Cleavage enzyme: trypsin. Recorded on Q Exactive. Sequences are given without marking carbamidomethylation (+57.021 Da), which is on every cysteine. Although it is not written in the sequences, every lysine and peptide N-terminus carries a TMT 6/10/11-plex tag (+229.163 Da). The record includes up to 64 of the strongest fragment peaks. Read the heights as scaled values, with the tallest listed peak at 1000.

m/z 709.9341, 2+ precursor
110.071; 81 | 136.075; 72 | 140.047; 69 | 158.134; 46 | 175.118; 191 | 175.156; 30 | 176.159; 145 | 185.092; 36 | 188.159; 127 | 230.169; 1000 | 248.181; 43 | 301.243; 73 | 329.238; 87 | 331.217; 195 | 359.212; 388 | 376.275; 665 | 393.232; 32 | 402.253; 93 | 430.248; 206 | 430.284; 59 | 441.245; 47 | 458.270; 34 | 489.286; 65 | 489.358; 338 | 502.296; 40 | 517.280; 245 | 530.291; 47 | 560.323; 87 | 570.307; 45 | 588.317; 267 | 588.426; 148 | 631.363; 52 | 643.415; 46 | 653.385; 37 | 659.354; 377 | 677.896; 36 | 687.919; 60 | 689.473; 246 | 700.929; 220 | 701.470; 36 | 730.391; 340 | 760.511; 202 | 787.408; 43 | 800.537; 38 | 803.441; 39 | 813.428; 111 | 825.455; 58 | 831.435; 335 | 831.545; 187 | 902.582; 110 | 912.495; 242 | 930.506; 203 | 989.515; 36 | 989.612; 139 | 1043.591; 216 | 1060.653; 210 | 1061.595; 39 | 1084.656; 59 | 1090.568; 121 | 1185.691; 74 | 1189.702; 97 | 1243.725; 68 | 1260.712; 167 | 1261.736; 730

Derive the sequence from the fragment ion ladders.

For precursor m/z 709.9341 and charge 2+: neutral mass 1417.854 Da.

y series (read from the C-terminus; start 19.018, water plus a proton):
y1 376.275: +357.257 = K(+229.16)
y2 489.358: +113.083 = L/I
y3 588.426: +99.068 = V
y4 689.473: +101.047 = T
y5 760.511: +71.038 = A
y6 831.545: +71.034 = A
y7 902.582: +71.037 = A
y8 989.612: +87.030 = S
y9 1060.653: +71.041 = A
Step from the final y ion to the whole peptide (MH+): 358.21 = E with the terminal +229.16

b fragments, read from the N-terminus, starting with one proton (1.007):
b1 359.212: +358.205 = E with the terminal +229.16
b2 430.248: +71.036 = A
b3 517.280: +87.032 = S
b4 588.317: +71.037 = A
b5 659.354: +71.037 = A
b6 730.391: +71.037 = A
b7 831.435: +101.044 = T
b8 930.506: +99.071 = V
b9 1043.591: +113.085 = L/I
End of the b ladder to MH+ - H2O: 357.26 = K(+229.16)

The assignment is EASAAATVIK, and calculation gives its mass as 1417.855 Da. The masses do not tell L from I, so that choice is not read from the ladders.

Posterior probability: 99%
Marked peaks: 376.28 y1 | 489.36 y2 | 588.43 y3 | 689.47 y4 | 760.51 y5 | 831.55 y6 | 902.58 y7 | 989.61 y8 | 1060.65 y9 | 359.21 b1 | 430.25 b2 | 517.28 b3 | 588.32 b4 | 659.35 b5 | 730.39 b6 | 831.44 b7 | 930.51 b8 | 1043.59 b9 | 570.31 b4-H2O | 813.43 b7-H2O | 912.50 b8-H2O | 331.22 a1 | 402.25 a2 | 489.29 a3 | 560.32 a4 | 631.36 a5 | 803.44 a7 | 700.93 p-H2O++ | 230.17 intact tag